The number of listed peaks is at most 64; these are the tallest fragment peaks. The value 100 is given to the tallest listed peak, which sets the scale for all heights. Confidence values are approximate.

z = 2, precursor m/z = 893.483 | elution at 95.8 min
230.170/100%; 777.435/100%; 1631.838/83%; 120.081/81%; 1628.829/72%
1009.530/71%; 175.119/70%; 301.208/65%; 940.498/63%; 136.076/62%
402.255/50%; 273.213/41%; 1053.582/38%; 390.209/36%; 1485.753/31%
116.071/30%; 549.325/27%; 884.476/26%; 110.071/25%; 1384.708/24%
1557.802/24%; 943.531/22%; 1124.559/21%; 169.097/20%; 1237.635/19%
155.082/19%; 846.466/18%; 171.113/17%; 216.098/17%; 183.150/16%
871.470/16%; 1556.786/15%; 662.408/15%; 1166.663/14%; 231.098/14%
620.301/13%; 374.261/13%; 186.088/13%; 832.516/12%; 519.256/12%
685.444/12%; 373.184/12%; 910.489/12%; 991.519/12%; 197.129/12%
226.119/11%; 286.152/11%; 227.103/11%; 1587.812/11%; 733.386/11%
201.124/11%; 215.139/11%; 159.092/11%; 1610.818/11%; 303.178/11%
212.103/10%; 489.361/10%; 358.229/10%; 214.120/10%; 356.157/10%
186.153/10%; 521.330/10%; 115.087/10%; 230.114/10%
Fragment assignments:
m/z 120.081: imm(F)
m/z 136.076: imm(Y)
m/z 175.119: y1
m/z 197.129: LT-H2O internal
m/z 215.139: LT internal
m/z 216.098: SQ internal
m/z 230.170: whole tag
m/z 231.098: TE internal
m/z 273.213: a1
m/z 286.152: y2-NH3
m/z 301.208: b1
m/z 303.178: y2
m/z 373.184: y3-NH3
m/z 374.261: a2
m/z 390.209: y3
m/z 402.255: b2
m/z 519.256: y4
m/z 521.330: a3
m/z 549.325: b3
m/z 620.301: y5
m/z 662.408: b4
m/z 733.386: y6
m/z 777.435: b5
m/z 846.466: y7
m/z 884.476: parent-H2O^2
m/z 940.498: b6
m/z 991.519: y8-H2O
m/z 1009.530: y8
m/z 1053.582: b7
m/z 1124.559: y9
m/z 1166.663: b8
m/z 1237.635: y10
m/z 1384.708: y11
m/z 1485.753: y12
Best hit: (tmt)-ATFLDYLLTESQR (99%)
PTMs: a TMT 6/10/11-plex tag on the N-terminus
Cleavages seen: 12 of 12
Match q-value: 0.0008
Protein match: HTH-type transcriptional activator CmpR (cmpR, Q9F1R2)
Position in protein: 285-297
Protein's organism: Synechococcus elongatus
Cleavage: one end was not made by the enzyme
Order not fixed by the main ion series: none

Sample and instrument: Species: Synechococcus elongatus PCC 7942 = FACHB-805. Digestion of the proteins employed trypsin. Instrument: Orbitrap Fusion Lumos (fragmentation by HCD).